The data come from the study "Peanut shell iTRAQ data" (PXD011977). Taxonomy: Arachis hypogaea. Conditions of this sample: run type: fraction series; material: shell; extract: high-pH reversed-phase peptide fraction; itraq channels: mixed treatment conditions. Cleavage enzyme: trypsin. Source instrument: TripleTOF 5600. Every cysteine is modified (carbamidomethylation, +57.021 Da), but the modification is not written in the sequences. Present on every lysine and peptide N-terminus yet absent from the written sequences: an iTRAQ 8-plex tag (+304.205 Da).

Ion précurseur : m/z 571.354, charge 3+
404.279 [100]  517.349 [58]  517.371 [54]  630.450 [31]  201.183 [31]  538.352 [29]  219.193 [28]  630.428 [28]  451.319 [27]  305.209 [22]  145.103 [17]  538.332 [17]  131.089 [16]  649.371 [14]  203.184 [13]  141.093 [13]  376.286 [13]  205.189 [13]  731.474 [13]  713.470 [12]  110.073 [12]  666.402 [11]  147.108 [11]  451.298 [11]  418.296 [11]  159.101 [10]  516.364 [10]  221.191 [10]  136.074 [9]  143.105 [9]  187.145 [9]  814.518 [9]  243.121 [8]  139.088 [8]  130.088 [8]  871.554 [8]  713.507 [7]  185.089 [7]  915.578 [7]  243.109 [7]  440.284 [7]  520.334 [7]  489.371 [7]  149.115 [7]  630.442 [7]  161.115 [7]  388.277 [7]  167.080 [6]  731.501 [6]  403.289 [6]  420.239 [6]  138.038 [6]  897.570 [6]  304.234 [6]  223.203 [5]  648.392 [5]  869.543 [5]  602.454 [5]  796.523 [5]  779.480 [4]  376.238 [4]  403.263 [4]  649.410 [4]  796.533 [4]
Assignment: VILTTTLQSK - 0.99
PTMs: only the fixed ones
Calculated monoisotopic mass: 1711.0705 Da
Intensity explained: 42%
Cleavages seen: 8 of 9
Protein: TF-B3 domain-containing protein (Ahy_B03g068179, A0A445A994)
Residues: 9-18
Species: Arachis hypogaea
Neutral mass: 1711.040 Da
Explained peaks:
- 305.209: intact tag
- 376.286: a1+
- 404.279: b1+
- 451.319: y1+
- 489.371: a2+
- 517.371: b2+
- 520.334: y2-H2O+
- 538.352: y2+
- 602.454: a3+
- 630.450: b3+
- 648.392: y3-H2O+
- 649.371: y3-NH3+
- 666.402: y3+
- 713.470: b4-H2O+
- 731.501: b4+
- 779.480: y4+
- 814.518: b5-H2O+
- 915.578: b6-H2O+